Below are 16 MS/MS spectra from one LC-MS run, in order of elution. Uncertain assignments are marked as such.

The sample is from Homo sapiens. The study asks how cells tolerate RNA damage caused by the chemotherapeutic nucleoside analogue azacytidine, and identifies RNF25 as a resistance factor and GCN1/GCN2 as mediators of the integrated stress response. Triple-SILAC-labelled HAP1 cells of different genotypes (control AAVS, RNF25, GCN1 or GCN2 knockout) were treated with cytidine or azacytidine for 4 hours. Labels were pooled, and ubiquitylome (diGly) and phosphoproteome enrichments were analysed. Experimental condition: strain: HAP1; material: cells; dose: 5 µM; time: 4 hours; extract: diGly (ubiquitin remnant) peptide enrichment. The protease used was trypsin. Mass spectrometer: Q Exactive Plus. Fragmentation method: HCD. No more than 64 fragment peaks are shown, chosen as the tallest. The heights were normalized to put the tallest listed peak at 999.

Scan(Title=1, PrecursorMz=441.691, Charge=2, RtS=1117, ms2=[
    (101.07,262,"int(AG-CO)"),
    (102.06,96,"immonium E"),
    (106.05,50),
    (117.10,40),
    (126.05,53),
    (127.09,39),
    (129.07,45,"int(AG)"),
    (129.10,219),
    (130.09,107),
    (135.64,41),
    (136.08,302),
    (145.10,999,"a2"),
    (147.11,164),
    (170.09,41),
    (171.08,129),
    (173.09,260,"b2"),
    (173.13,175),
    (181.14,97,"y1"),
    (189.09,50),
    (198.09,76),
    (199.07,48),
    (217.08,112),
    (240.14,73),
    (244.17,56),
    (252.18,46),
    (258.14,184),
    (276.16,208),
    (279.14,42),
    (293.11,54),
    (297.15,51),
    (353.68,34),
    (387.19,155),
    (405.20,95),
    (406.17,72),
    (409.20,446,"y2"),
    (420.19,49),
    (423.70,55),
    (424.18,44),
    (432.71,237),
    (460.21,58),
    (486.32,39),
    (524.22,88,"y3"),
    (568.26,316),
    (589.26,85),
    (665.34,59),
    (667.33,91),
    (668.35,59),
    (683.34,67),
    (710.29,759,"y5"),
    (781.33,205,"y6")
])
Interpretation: TAGEDC[+125.0477]R[+6.0201], 80%

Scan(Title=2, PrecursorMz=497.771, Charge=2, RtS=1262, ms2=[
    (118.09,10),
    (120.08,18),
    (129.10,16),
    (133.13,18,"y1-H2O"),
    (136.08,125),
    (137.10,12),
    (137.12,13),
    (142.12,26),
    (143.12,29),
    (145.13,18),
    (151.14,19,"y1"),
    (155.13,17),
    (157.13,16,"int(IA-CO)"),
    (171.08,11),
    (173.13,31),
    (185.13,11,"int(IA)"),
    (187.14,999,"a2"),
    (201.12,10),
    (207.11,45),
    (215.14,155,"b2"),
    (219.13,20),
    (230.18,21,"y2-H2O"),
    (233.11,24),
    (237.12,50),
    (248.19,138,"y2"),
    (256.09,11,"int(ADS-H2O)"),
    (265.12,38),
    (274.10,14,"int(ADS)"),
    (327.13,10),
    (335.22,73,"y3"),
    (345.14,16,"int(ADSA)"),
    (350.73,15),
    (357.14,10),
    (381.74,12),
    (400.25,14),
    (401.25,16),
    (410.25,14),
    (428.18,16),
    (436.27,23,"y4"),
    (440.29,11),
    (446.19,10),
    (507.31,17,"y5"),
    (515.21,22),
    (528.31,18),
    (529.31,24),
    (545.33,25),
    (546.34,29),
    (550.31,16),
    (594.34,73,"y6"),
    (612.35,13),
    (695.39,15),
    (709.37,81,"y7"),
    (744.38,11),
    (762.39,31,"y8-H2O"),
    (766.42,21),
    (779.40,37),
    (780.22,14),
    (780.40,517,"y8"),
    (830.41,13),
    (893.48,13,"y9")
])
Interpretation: TIADSATSPK(+4), 99%
Protein match: Pleckstrin homology domain-containing family G member 1 (PLEKHG1, Q9ULL1); Position in protein: 101-110

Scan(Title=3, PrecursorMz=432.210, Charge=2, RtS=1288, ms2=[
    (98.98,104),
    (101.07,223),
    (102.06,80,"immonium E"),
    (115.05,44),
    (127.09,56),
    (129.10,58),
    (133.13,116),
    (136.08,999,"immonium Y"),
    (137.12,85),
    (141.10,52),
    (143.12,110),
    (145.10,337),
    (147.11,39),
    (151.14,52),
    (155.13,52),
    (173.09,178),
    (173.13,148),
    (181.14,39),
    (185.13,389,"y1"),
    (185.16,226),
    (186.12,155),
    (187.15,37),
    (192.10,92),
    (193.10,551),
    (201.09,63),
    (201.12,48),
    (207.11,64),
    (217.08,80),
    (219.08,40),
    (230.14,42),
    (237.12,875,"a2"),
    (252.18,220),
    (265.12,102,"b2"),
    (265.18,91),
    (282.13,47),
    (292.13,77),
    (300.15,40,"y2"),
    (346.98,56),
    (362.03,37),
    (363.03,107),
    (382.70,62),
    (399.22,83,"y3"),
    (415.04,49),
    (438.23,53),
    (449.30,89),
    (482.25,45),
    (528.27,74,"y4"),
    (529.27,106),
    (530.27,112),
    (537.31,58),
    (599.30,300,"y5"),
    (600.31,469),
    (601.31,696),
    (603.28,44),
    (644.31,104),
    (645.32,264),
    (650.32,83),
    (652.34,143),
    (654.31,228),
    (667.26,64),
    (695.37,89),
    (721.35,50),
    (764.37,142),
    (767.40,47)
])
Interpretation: TYAEVDR(+10), 80%

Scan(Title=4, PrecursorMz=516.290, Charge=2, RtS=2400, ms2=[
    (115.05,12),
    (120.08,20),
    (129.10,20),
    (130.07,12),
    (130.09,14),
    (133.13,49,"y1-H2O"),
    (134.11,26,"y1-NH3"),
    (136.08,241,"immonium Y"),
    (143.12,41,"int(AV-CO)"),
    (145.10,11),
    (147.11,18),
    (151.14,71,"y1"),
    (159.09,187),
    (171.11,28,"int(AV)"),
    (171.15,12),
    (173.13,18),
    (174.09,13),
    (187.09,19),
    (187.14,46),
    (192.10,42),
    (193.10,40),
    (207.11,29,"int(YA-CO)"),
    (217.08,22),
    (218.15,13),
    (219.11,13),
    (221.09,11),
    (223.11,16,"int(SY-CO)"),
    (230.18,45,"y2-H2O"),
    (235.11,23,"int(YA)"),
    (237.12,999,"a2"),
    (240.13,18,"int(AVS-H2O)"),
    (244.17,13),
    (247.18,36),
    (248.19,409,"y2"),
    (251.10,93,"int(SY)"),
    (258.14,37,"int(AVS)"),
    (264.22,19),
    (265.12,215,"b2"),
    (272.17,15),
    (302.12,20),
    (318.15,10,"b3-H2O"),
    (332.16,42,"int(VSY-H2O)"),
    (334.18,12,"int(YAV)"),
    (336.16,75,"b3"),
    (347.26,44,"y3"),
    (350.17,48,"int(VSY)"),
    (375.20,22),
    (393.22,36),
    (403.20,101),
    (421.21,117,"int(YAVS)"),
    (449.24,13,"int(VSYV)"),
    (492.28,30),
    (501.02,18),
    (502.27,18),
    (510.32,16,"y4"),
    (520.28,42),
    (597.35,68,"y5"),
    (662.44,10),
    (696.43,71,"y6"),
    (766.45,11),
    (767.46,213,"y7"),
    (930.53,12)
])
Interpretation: TYAVSYVPK(+4), 99%
Protein match: Filamin-C (FLNC, Q14315); Position in protein: 335-343

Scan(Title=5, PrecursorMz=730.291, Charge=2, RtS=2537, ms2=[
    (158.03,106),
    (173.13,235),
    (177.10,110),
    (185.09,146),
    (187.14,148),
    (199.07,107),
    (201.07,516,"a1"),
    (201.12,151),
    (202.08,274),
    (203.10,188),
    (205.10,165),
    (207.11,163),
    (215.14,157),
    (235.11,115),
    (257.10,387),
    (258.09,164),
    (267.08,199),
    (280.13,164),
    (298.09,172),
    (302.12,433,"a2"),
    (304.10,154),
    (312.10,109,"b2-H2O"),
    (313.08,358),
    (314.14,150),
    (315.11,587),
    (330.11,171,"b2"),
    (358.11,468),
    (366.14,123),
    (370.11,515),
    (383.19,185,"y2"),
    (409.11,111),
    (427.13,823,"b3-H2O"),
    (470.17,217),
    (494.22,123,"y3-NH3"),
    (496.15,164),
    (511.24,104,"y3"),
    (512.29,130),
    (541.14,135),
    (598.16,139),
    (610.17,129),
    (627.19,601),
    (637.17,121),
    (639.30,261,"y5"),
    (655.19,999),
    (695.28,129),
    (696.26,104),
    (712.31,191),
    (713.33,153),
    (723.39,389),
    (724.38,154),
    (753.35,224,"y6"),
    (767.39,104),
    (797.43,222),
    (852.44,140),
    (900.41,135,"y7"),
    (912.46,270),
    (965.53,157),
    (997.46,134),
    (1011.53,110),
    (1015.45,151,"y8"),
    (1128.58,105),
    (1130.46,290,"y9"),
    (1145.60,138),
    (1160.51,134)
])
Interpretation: C[+125.0477]TDDFNGAQC[+125.0477]K[+8.0142], 90%
Protein match: 26S proteasome regulatory subunit 6A (PSMC3, P17980); Position in protein: 387-397

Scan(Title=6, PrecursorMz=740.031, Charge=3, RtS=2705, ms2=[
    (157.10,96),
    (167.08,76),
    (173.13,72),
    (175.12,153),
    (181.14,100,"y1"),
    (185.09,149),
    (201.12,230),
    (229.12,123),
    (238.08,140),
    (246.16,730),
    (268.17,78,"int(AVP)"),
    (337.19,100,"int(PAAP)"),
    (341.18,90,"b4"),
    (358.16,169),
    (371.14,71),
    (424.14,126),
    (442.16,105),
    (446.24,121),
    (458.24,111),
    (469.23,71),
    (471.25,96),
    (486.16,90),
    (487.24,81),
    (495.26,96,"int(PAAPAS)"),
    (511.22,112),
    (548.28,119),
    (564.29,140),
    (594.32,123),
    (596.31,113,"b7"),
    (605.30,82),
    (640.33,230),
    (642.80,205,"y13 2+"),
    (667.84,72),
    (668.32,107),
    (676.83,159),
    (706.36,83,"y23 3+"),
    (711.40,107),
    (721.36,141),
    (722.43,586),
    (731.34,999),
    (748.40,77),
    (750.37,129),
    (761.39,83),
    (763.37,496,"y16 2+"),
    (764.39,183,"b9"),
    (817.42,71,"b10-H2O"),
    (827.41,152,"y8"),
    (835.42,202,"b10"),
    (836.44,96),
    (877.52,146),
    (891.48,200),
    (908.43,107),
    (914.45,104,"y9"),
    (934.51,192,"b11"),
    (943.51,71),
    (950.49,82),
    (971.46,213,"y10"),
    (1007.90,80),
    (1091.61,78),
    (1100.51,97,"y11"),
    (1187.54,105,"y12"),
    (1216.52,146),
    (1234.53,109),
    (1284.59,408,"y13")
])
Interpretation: TPAAPASPAAVPSEGSGGSTTGWR(+6), 99%
Protein match: Major centromere autoantigen B (CENPB, P07199); Position in protein: 150-173

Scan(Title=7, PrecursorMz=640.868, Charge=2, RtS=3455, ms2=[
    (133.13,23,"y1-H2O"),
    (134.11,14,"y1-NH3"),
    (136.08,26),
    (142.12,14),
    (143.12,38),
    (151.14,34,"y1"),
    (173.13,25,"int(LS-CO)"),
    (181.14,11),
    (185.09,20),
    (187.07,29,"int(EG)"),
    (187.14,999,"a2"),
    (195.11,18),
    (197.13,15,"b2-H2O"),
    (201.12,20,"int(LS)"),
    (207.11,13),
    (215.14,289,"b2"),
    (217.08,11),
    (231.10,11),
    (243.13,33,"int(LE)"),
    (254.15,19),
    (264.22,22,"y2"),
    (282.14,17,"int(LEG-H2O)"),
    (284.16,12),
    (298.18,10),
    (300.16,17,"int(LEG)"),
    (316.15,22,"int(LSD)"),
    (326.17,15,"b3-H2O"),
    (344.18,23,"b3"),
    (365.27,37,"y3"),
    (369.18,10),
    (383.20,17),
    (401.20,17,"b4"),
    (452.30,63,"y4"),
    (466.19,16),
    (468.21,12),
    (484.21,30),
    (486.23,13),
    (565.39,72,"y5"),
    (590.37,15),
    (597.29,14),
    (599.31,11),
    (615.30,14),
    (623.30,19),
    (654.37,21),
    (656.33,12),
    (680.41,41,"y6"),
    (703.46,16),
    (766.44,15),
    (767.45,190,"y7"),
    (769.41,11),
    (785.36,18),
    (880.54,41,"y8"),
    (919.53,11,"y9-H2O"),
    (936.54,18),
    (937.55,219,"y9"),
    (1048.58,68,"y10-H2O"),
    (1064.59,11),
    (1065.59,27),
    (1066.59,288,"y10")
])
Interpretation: TLEGLSDLSTIK(+4), 99%
Protein match: E3 SUMO-protein ligase PIAS2 (PIAS2, O75928); Position in protein: 68-79

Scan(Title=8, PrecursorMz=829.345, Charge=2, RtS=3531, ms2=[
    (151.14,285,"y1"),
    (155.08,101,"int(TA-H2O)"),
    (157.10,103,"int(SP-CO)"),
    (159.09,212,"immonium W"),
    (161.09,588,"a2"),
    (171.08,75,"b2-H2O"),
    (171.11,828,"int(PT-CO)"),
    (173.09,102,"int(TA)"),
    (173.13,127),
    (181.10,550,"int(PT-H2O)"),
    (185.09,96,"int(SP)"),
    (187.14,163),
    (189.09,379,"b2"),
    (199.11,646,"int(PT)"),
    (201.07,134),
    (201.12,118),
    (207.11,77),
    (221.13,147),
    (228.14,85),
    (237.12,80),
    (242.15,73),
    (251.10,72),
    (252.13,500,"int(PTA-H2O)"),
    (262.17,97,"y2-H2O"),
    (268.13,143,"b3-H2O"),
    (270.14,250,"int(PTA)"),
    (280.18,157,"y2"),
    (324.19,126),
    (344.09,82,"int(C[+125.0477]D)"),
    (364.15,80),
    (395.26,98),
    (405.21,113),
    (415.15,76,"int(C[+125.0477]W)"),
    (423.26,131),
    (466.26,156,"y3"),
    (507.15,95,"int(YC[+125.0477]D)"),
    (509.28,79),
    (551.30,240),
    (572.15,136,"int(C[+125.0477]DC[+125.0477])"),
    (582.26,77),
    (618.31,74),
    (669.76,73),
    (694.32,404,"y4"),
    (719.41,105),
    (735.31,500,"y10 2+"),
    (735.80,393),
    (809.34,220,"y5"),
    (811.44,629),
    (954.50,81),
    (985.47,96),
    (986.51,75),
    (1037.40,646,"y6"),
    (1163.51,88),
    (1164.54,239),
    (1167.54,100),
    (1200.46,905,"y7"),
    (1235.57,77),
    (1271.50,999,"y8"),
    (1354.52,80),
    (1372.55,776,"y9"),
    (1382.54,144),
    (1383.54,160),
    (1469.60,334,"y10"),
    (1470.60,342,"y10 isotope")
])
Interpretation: TSPTAYC[+125.0477]DC[+125.0477]WEK[+4.0251], 90%
Protein match: E3 ubiquitin-protein ligase UBR5 (UBR5, O95071); Position in protein: 1226-1237

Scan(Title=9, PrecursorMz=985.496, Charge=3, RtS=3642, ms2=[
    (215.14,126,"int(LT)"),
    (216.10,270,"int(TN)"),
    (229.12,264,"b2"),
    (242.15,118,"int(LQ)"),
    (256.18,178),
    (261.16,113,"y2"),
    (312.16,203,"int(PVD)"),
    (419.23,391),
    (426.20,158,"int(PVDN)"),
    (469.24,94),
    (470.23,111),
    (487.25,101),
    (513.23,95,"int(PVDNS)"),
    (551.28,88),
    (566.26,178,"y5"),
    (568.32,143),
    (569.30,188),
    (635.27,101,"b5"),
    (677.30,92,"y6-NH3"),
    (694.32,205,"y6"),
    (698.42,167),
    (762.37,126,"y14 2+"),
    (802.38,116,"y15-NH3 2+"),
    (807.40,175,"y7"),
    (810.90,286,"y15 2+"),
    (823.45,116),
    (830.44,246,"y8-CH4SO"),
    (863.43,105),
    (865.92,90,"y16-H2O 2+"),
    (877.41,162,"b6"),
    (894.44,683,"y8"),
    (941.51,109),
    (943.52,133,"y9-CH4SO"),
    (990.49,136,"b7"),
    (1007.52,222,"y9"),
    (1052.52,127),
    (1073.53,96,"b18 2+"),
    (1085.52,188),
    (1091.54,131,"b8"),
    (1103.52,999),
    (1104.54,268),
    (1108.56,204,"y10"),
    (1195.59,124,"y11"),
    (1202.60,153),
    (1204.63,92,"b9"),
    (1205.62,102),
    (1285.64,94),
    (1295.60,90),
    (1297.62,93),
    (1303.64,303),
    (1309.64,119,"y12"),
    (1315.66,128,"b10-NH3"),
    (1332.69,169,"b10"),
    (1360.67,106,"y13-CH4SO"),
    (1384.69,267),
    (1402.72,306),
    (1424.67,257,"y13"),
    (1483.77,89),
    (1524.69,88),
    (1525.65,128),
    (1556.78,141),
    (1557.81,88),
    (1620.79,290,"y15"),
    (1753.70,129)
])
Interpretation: DIYDQK(gg)LTLQPVDNSTISLQM(ox)GTNK selected as M+2, 98%
Protein match: Calponin-3 (CNN3, Q15417); Position in protein: 227-251

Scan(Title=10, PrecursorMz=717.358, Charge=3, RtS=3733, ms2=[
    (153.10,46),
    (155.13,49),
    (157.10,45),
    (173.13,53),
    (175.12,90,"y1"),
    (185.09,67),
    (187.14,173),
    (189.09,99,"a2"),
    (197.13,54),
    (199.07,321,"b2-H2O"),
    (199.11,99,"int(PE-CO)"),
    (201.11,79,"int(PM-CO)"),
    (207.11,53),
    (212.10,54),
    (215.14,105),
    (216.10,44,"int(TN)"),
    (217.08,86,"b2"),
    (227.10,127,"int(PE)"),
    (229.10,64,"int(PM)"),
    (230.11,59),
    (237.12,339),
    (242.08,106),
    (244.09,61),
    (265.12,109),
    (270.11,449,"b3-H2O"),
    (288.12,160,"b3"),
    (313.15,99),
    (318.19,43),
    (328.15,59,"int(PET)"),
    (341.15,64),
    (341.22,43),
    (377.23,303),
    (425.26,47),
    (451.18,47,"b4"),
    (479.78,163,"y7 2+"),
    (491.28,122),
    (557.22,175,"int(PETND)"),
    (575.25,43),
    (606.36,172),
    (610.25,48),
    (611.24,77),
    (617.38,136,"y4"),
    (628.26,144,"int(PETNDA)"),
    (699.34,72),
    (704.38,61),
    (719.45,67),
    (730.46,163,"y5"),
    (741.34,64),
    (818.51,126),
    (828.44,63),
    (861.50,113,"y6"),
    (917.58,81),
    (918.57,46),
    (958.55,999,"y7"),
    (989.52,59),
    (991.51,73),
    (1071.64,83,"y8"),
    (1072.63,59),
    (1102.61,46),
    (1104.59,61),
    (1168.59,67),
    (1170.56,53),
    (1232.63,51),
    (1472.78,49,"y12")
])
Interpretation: DTAYPETNDAIPMISK(gg)LR selected as M+1, 95%; else DTAYPETN(deam)DAIPMISK(gg)LR, 5%
Either deamidation, or the instrument picked a heavier isotope.
Protein match: Structural maintenance of chromosomes protein 3 (SMC3, Q9UQE7); Position in protein: 597-614

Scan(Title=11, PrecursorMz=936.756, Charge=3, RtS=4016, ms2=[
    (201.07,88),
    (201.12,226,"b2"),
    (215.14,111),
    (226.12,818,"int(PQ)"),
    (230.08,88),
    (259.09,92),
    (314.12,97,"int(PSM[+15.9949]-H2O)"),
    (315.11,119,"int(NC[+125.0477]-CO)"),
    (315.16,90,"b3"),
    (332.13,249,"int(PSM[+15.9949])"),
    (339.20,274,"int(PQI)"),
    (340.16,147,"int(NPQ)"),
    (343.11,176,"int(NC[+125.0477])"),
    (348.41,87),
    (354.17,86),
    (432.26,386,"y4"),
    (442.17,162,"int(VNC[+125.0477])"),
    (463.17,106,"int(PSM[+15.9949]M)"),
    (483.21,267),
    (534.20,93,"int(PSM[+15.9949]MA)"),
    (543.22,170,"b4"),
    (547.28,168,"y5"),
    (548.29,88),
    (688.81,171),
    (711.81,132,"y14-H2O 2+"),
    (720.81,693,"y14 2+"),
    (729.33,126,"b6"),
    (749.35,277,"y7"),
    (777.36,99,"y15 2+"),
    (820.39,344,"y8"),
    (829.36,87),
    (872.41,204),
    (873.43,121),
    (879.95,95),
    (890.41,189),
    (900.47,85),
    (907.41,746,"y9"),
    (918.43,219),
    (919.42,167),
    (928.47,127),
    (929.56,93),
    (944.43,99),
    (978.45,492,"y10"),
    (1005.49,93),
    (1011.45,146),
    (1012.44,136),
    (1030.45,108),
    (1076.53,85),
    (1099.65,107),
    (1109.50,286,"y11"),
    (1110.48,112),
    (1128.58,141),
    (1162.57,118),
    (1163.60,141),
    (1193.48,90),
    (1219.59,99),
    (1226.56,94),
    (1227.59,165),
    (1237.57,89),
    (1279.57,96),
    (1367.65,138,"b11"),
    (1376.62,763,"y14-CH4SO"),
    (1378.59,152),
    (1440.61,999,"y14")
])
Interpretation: TVNC[+125.0477]VSWNPQIPSM[+15.9949]MASASDDGTVR selected as M+1, 85%
Protein match: WD repeat-containing protein 26 (WDR26, Q9H7D7); Position in protein: 615-639

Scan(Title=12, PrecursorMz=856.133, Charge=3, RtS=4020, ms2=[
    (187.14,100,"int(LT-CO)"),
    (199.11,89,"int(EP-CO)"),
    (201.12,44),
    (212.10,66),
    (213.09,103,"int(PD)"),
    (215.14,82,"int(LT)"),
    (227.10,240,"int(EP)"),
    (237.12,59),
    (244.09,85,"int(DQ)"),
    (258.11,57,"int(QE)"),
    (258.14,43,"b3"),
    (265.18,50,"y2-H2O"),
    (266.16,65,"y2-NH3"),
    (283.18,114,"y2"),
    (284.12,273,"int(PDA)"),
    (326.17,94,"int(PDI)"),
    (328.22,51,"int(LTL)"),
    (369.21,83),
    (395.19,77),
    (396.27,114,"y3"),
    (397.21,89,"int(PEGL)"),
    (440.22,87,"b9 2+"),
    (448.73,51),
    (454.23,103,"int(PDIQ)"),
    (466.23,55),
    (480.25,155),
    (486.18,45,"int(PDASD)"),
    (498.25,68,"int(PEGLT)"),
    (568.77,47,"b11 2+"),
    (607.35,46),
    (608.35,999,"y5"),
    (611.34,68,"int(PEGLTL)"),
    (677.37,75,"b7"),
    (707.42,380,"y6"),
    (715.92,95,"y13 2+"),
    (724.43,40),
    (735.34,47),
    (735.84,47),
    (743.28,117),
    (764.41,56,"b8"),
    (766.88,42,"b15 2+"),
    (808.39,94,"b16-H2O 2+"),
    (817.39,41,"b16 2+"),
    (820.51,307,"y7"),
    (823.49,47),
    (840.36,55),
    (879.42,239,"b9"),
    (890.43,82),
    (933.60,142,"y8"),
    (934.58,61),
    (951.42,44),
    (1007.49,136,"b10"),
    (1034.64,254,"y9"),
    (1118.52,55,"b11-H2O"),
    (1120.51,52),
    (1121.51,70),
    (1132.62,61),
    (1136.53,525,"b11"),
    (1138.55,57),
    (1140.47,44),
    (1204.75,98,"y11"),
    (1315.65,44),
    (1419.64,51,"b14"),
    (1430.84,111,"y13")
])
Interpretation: TGVK(+8)PDASDQEPEGLTLLVPDIQK(+8), 90%
Protein match: Dual E2 ubiquitin-conjugating enzyme/E3 ubiquitin-protein ligase BIRC6 (BIRC6, Q9NR09); Position in protein: 4460-4483

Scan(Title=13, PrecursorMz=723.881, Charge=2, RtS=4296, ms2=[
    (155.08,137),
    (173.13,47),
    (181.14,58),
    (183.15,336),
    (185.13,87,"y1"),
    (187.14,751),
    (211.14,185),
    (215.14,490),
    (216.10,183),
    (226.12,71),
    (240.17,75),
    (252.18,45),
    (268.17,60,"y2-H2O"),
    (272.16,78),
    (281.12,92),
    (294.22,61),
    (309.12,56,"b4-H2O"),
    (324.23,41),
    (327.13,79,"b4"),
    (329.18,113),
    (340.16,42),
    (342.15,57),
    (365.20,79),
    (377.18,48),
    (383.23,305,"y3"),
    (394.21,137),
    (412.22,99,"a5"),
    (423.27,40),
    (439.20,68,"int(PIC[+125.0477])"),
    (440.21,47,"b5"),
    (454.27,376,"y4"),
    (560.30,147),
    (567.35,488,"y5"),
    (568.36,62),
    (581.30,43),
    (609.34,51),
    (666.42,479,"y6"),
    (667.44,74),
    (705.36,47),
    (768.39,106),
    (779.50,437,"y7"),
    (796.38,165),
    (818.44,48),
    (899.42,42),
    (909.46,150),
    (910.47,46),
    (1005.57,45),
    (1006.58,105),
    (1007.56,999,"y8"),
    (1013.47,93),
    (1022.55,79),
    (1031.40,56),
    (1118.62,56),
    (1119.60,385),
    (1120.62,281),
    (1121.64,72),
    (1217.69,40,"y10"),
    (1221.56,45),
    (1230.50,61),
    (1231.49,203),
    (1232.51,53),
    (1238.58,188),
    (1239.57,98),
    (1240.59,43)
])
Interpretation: GDGPIC[+125.0477]LVLAPTR[+10.0083], 90%

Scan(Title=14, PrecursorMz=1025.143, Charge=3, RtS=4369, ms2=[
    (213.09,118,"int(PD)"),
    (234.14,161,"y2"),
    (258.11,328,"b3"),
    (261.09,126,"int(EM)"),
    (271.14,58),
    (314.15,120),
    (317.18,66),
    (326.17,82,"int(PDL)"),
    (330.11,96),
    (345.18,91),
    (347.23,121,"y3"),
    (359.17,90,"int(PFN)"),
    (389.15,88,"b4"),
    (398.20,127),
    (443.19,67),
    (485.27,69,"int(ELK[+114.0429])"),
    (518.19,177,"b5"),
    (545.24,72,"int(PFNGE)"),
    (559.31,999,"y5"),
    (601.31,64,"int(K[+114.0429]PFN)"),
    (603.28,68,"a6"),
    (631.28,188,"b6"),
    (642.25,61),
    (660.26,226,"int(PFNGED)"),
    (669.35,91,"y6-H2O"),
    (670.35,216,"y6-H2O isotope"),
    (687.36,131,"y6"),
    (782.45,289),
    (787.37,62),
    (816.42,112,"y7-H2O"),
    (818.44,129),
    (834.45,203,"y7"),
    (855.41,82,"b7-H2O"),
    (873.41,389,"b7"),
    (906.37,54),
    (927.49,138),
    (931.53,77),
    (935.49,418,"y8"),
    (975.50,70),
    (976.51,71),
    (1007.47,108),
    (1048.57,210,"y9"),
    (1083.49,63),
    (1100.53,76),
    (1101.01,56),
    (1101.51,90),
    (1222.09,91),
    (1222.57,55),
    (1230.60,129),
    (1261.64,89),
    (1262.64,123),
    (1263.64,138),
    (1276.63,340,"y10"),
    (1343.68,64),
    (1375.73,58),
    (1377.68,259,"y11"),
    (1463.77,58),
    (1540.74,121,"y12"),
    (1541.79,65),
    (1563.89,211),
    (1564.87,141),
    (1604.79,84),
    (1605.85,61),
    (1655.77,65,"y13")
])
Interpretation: AGEMELK[+114.0429]PFNGEDYTC[+125.0477]ITFQPDLSK selected as M+1, 65%; else AGEMELK[+114.0429]PFN[+0.9840]GEDYTC[+125.0477]ITFQPDLSK, 25%
Either deamidation, or the instrument picked a heavier isotope.
Protein match: DNA topoisomerase 2-alpha (TOP2A, P11388); Position in protein: 201-225

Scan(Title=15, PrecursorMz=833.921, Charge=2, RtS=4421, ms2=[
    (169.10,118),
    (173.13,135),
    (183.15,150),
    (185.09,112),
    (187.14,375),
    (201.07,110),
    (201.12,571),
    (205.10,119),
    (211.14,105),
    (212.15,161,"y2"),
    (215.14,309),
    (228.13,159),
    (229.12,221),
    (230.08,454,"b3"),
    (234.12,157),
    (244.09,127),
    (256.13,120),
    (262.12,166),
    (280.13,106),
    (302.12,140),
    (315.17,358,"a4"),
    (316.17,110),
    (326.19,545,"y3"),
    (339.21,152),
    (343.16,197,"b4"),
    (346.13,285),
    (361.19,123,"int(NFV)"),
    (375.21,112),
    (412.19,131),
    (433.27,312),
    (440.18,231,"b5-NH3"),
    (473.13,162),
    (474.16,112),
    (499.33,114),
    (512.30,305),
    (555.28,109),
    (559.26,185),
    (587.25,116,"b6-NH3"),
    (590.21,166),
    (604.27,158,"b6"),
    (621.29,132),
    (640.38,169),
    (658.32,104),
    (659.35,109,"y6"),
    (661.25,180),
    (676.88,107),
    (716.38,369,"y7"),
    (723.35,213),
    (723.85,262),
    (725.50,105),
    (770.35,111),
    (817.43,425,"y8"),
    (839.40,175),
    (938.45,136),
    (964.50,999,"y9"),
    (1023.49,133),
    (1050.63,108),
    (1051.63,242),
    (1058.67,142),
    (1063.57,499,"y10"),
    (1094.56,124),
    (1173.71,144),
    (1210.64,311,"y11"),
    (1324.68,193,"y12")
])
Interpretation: GGDINFVFTGFSVNGK(+8), 99%

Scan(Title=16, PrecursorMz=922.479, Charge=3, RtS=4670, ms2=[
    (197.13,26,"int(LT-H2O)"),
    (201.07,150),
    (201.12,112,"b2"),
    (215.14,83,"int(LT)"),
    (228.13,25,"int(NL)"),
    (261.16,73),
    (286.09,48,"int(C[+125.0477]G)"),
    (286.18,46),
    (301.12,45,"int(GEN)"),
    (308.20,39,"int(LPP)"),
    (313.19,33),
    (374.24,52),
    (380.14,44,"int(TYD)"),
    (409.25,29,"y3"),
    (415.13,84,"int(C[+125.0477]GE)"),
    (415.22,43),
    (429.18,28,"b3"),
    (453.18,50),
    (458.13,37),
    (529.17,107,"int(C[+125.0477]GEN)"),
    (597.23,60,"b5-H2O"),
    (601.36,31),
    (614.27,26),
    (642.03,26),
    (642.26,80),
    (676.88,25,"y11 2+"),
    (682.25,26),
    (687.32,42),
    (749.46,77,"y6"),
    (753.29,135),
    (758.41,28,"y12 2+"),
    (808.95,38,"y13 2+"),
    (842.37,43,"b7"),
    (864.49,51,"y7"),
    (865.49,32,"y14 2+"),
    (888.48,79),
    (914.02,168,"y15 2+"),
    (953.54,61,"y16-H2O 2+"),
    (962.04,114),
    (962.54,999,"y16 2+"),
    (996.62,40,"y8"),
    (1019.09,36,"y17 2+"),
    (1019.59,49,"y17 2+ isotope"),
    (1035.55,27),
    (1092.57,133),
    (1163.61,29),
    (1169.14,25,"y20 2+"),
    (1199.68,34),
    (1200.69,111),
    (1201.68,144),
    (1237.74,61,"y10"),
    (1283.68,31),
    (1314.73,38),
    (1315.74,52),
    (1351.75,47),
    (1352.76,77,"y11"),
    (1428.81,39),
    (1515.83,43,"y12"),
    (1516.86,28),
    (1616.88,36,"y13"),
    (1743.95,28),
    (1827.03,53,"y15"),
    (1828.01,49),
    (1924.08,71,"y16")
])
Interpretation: TVC[+125.0477]GENLPPLTYDQLK[+4.0251]DLNLLDR[+6.0201], 90%
Protein match: Lanosterol 14-alpha demethylase (CYP51A1, Q16850); Position in protein: 349-371